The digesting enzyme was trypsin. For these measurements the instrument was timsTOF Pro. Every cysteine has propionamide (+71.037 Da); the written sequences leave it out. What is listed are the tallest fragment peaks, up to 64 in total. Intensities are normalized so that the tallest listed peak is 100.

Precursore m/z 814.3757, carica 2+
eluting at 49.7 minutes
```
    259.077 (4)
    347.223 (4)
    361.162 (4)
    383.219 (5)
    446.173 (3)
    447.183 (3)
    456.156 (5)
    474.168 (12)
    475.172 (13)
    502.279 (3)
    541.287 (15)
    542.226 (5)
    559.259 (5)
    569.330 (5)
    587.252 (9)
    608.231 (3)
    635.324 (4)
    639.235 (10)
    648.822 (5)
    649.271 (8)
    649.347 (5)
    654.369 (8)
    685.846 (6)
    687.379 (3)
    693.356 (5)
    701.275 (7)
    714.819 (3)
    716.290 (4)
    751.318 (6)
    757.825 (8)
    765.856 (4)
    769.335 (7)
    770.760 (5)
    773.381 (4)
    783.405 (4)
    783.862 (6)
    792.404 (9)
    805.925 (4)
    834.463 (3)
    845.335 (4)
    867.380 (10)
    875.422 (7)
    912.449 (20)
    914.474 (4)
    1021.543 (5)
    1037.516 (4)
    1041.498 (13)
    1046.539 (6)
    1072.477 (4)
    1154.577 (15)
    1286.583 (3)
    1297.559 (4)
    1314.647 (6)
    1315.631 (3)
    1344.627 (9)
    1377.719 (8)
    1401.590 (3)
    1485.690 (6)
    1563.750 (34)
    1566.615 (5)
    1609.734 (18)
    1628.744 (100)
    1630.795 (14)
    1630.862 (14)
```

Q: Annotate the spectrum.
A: 383.219 y(3), 541.287 y(5), 654.369 y(6), 783.405 y(7), 912.449 y(8), 1041.498 y(9), 1154.577 y(10), 259.077 b(2), 474.168 b(4), 587.252 b(5), 716.290 b(6), 845.335 b(7), 456.156 b(4)-H2O, 446.173 a(4), 559.259 a(5)

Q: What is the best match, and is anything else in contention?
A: (-17.03)-QM(+15.99)SQLEEELGTAHR
Probability: 0.99

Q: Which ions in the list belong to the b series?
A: b2, b4, b5, b6 and b7.

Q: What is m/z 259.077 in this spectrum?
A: The peak at m/z 259.077 comes from b(2), that is, the first 2 residues (QM), charge 1+.

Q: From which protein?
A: Liprin-alpha-3 (PPFIA3, O75145), residues 262 to 275.